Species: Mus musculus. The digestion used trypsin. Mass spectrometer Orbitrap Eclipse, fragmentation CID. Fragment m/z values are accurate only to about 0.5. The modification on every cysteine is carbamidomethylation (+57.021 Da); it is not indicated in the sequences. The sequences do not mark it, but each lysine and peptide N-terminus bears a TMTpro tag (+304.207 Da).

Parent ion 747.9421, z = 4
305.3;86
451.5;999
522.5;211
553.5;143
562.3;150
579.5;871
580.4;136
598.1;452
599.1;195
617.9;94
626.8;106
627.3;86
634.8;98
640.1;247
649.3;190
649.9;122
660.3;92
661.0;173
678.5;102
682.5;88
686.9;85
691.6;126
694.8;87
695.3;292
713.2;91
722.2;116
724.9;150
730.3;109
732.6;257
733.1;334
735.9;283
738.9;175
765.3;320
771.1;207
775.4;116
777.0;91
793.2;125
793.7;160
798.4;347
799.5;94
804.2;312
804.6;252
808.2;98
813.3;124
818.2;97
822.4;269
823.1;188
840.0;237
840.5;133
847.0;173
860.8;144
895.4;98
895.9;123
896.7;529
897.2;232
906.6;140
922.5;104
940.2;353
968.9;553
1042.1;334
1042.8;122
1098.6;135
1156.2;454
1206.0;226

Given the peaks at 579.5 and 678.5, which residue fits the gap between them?
A residue mass of 99.1, that of valine (V), matches the observed gap of 99.0.

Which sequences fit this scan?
{"ELKDLLQTELSGFLDVQK": "very strong, 99%"}

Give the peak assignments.
451.5 y1
562.3 y2-NH3
579.5 y2
580.4 y2 M+1
661.0 b6(2+)
678.5 y3
724.9 b7(2+)
771.1 y11(2+)
775.4 b8(2+) or y4-H2O
840.0 b9(2+)
896.7 b10(2+)
906.6 y5
940.2 b11(2+)
968.9 b12(2+)
1042.1 b13(2+)
1098.6 b14(2+)
1156.2 b15(2+)
1206.0 b16(2+)

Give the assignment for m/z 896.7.
Ion b10(2+) is the peak at m/z 896.7: the first 10 residues (ELKDLLQTEL), charge 2+.

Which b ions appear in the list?
b6, b7, b9, b10, b11, b12, b13, b14, b15 and b16.

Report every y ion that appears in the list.
y1, y2, y3, y5 and y11.

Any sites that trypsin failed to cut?
1 altogether: after K3.